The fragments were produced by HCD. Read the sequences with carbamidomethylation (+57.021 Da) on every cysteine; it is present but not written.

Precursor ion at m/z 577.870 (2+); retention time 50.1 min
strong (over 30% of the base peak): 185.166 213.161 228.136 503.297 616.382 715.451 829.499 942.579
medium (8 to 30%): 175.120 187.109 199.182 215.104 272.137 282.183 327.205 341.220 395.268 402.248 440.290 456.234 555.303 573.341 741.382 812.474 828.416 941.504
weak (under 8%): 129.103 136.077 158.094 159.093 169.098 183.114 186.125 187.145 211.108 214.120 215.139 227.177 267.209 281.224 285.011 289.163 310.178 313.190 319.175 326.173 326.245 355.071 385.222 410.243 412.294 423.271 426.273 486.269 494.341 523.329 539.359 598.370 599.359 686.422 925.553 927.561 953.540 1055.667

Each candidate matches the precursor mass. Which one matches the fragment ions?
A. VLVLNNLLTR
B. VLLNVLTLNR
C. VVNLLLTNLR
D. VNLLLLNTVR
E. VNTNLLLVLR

Option B, VLLNVLTLNR. Matching the b and y ions to the spectrum gives 6 for A, 13 for B, 8 for C, 6 for D and 3 for E.

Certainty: secure
Peak annotations: 158.094 [y1-NH3], 175.120 [y1], 185.166 [a2], 186.125 [int NV-CO], 187.145 [int LT-CO], 199.182 [int LL-CO], 213.161 [b2], 214.120 [int NV], 215.139 [int LT], 227.177 [int LL], 228.136 [int LN], 272.137 [y2-NH3], 289.163 [y2], 326.245 [b3], 327.205 [int LNV], 341.220 [int LLN], 385.222 [y3-NH3], 402.248 [y3], 412.294 [a4], 440.290 [b4], 486.269 [y4-NH3], 503.297 [y4], 539.359 [b5], 598.370 [y5-H2O], 599.359 [y5-NH3], 616.382 [y5], 715.451 [y6], 812.474 [y7-NH3], 829.499 [y7], 925.553 [y8-NH3], 942.579 [y8], 1055.667 [y9]